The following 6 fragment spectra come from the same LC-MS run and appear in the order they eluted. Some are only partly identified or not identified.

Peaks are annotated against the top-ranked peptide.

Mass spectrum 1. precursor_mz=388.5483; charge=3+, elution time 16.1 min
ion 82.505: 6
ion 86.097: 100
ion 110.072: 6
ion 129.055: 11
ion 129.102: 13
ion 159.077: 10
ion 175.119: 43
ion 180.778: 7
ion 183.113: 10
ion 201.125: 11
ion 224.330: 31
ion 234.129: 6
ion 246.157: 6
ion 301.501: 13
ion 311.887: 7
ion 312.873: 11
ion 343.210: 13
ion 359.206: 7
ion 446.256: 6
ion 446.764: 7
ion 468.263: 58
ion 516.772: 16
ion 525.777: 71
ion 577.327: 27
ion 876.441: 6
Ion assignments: 175.12: y1+, 246.16: y2+, 343.21: y3+, 577.33: y5+, 468.26: y8++, 525.78: y9++, 516.77: y9-H2O++, 201.13: a2+, 359.21: internal TTR, 86.10: immonium L/I, 110.07: immonium H
Top candidate: IDTTRPHPAR, high

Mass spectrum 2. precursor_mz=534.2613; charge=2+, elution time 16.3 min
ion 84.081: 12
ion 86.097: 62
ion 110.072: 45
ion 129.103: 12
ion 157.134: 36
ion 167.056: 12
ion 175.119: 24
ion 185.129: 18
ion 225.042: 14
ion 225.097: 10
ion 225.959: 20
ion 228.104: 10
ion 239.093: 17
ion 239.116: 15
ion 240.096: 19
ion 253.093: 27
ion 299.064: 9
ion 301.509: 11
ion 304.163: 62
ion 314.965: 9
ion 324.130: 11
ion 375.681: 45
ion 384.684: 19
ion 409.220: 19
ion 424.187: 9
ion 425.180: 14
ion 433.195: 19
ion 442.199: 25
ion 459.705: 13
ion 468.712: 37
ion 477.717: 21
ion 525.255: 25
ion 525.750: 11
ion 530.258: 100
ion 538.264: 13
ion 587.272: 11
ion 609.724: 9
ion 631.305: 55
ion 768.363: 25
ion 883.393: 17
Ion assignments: 175.12: y1+, 304.16: y2+, 530.26: y4+, 631.31: y5+, 768.36: y6+, 384.68: y6++, 883.39: y7+, 442.20: y7++, 477.72: y8++, 185.13: b2+, 538.26: b5+, 375.68: y6-H2O++, 433.20: y7-H2O++, 468.71: y8-H2O++, 157.13: a2+, 525.26: p-H2O++, 525.75: p-NH3++, 225.10: internal DH-CO, 239.12: internal HT, 253.09: internal DH, 324.13: internal ADH, 425.18: internal ADHT, 86.10: immonium L/I, 110.07: immonium H
Top candidate: IADHTPEER, high

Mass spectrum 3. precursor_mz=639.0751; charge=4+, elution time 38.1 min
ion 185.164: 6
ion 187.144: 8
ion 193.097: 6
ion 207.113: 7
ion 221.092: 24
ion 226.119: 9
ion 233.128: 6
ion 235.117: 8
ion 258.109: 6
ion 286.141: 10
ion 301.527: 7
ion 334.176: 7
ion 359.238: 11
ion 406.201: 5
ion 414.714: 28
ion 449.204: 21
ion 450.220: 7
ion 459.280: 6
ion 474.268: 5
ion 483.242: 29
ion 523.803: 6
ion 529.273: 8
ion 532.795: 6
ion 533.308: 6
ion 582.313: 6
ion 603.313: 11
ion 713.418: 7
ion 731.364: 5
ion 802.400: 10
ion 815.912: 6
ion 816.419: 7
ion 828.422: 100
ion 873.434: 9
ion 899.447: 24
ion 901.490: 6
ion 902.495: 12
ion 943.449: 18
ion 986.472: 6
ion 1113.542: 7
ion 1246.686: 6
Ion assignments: 483.24: y5+, 582.31: y6+, 802.40: y8+, 899.45: y9+, 450.22: y9++, 986.47: y10+, 459.28: b9++, 523.80: b10++
Top candidate: ALKPHLLGSEVM[+15.9949]GSMSPYGVGGGHR, low / ALKPHLLGSEVMGSM[+15.9949]SPYGVGGGHR, very low

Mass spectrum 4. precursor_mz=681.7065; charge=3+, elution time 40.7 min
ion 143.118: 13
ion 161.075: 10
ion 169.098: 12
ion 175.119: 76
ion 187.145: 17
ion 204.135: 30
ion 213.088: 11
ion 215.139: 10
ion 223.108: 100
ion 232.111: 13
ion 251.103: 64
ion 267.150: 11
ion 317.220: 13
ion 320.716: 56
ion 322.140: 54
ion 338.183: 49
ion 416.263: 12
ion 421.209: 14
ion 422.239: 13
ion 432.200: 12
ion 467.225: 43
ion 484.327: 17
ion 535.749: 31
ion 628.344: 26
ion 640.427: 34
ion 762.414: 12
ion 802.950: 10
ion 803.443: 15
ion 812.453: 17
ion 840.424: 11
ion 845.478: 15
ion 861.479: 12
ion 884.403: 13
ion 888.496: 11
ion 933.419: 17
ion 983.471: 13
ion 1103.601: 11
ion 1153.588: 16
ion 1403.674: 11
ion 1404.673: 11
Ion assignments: 175.12: y1+, 640.43: y5+, 320.72: y5++, 861.48: y15++, 251.10: b2+, 322.14: b3+, 421.21: b4+, 1403.67: b13+, 802.95: y14-H2O++, 803.44: y14-NH3++, 888.50: y16-NH3++, 223.11: a2+, 213.09: internal DP, 1404.67: b13+ M+1
Top candidate: SYAVVLETPRDGDPVLRR, fairly high

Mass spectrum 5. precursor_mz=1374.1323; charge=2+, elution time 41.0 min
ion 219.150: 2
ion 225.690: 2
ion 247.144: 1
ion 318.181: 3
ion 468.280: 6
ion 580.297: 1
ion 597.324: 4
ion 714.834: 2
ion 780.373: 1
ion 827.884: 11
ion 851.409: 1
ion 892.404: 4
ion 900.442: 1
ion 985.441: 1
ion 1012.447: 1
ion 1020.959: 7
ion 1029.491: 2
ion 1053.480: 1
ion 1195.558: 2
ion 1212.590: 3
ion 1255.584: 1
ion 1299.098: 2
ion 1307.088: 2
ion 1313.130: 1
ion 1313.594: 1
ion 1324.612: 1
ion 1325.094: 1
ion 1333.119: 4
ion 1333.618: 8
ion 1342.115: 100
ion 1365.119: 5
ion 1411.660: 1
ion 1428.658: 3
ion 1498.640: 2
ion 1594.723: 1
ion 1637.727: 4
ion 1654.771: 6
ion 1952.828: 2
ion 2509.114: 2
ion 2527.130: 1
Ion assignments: 468.28: y3+, 597.32: y4+, 1212.59: y11+, 1428.66: y13+, 714.83: y13++, 1654.77: y15+, 827.88: y15++, 892.40: y16++, 985.44: y18++, 1020.96: y19++, 247.14: b2+, 318.18: b3+, 580.30: y4-NH3+, 780.37: y6-NH3+, 851.41: y7-NH3+, 1053.48: y9-NH3+, 1195.56: y11-NH3+, 1324.61: y12-NH3+, 1637.73: y15-NH3+, 1952.83: y18-NH3+, 1012.45: y19-NH3++, 900.44: b9-CH4SO+, 1029.49: b10-CH4SO+, 1255.58: b12-CH4SO+, 219.15: a2+, 1365.12: p-H2O++
Top candidate: FVALM[+15.9949]EAGEEPESEAAMAAAEEHRR, fairly high

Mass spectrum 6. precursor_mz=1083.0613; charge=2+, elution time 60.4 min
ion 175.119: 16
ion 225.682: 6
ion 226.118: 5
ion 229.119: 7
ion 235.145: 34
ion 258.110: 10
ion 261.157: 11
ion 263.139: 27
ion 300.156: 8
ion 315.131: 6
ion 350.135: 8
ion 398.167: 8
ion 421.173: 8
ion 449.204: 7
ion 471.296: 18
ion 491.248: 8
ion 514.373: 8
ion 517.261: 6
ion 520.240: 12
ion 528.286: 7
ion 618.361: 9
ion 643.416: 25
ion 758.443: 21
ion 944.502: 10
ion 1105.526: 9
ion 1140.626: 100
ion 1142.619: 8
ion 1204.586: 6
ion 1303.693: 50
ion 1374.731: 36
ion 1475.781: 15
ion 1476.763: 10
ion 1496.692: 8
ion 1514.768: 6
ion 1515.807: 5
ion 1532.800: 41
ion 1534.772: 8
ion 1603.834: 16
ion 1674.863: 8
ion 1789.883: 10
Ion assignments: 175.12: y1+, 514.37: y4+, 643.42: y5+, 758.44: y6+, 944.50: y8+, 1140.63: y10+, 1303.69: y11+, 1374.73: y12+, 1475.78: y13+, 1532.80: y14+, 1603.83: y15+, 1674.86: y16+, 1789.88: y17+, 263.14: b2+, 491.25: b4+, 1514.77: y14-H2O+, 235.15: a2+, 229.12: internal ID, 258.11: internal DAA, 300.16: internal IDA, 315.13: internal DAAG
Top candidate: YVIDAAGTAYPVADDELLLR, high

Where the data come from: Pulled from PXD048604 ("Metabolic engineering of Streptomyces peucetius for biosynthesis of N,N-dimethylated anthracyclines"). Species of origin: Streptomyces peucetius subsp. caesius. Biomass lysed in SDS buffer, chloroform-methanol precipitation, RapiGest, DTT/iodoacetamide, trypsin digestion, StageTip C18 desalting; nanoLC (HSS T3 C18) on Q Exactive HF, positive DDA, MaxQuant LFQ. Proteolysis: trypsin. Acquisition: HCD on Q Exactive HF.